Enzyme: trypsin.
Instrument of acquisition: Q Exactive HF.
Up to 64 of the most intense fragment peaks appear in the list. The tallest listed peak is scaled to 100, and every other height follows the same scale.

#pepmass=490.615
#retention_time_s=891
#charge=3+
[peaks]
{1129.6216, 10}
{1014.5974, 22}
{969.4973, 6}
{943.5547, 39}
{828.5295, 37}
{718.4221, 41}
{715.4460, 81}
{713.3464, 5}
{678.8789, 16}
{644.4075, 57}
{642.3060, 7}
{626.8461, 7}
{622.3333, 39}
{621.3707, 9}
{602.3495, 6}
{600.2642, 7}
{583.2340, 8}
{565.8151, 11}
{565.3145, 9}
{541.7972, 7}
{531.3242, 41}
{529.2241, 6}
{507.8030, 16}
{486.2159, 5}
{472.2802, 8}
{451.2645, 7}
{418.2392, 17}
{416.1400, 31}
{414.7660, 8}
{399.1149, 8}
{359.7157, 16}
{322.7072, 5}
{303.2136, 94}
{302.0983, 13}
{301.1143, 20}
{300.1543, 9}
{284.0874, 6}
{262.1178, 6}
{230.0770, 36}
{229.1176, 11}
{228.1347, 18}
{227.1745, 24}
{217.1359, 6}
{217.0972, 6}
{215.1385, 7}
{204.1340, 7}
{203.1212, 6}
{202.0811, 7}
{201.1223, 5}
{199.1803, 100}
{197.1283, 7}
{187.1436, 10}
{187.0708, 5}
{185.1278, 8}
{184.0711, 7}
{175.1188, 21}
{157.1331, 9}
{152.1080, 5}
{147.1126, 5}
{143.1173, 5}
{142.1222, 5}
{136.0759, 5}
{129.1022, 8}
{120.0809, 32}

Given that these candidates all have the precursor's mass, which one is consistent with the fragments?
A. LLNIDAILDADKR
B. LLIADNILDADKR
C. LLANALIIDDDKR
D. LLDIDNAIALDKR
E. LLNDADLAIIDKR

Chosen: E (LLNDADLAIIDKR). Matched b and y ions stand at 10 for A, 7 for B, 7 for C, 9 for D and 20 for E.

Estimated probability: 0.99
Identified fragments: y2++ at 152.1080 | int. LA-CO at 157.1331 | y1+ at 175.1188 | int. LA at 185.1278 | int. DA at 187.0708 | a2+ at 199.1803 | int. DL-CO at 201.1223 | int. ND-CO at 202.0811 | b2+ at 227.1745 | int. LN at 228.1347 | int. DL at 229.1176 | int. ND at 230.0770 | int. ADL at 300.1543 | int. NDA at 301.1143 | int. DAD at 302.0983 | y2+ at 303.2136 | y5++ at 322.7072 | y7++ at 414.7660 | int. NDAD at 416.1400 | y3+ at 418.2392 | y8++ at 472.2802 | y9++ at 507.8030 | y4+ at 531.3242 | y10++ at 565.3145 | y10++ isotope at 565.8151 | y11++ at 622.3333 | b6+ at 642.3060 | y5+ at 644.4075 | y12++ at 678.8789 | y6+ at 715.4460 | y7+ at 828.5295 | y8+ at 943.5547 | y9+ at 1014.5974 | y10+ at 1129.6216